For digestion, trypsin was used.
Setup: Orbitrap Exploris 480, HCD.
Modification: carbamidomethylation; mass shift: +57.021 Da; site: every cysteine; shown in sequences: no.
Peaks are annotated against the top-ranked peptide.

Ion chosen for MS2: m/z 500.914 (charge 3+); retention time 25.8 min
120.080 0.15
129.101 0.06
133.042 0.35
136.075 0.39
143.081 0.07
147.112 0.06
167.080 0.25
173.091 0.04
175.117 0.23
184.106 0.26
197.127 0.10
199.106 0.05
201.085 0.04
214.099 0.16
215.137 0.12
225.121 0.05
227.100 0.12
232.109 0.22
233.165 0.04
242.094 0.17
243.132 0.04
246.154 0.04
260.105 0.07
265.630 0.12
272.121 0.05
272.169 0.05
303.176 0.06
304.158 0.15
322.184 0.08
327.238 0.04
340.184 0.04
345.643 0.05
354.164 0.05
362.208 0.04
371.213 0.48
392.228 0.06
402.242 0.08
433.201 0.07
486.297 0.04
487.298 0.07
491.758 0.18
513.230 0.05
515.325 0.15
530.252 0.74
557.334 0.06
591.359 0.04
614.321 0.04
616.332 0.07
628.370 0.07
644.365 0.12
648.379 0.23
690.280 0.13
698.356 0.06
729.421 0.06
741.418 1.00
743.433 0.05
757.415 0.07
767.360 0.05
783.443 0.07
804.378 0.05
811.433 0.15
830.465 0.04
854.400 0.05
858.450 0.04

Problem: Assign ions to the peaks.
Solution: 175.117 is y1 +R | 304.158 is y2 +E | 433.201 is y3 +E | 530.252 is y4 +P | 265.630 is y4++ | 690.280 is y5 +C | 345.643 is y5++ | 322.184 is b3 +IAH | 591.359 is b6 +LGV | 648.379 is b7 +G | 811.433 is b8 +Y | 513.230 is y4-NH3 | 783.443 is a8 | 133.042 is imm. C(cam) | 136.075 is imm. Y

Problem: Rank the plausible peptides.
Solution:
1. IAHLGVGYCPEER (99%)

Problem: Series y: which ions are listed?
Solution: y1, y2, y3, y4 and y5.

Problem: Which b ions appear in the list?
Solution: b3, b6, b7 and b8.